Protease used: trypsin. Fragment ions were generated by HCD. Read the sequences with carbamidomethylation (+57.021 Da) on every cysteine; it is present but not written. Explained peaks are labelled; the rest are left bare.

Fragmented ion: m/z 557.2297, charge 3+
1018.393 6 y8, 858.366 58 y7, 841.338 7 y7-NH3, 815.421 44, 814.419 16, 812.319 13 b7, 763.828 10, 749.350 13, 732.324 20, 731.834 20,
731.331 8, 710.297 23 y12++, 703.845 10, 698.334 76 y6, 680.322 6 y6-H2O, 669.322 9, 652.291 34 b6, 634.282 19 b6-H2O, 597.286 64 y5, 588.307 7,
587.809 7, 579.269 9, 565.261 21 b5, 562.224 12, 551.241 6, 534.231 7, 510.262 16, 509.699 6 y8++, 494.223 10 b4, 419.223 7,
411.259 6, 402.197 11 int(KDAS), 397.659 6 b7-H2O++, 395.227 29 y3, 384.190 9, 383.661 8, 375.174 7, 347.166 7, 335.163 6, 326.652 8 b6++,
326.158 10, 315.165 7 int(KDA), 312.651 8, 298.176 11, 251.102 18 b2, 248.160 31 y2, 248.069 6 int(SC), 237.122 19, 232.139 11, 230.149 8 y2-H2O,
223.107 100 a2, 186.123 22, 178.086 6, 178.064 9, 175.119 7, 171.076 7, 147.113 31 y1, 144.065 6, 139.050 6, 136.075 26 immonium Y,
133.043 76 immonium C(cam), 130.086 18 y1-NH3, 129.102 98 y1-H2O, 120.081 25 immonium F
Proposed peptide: SYKDASCCTSDFTK (90%)
Formula: C68H104N18O27S2
Theoretical neutral mass: 1668.6760 Da
Bond coverage: 10 of 13
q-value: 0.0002
Precursor neutral mass: 1668.667 Da
Order not shown by the fragments: S1-Y2, K3-D4, S10-D11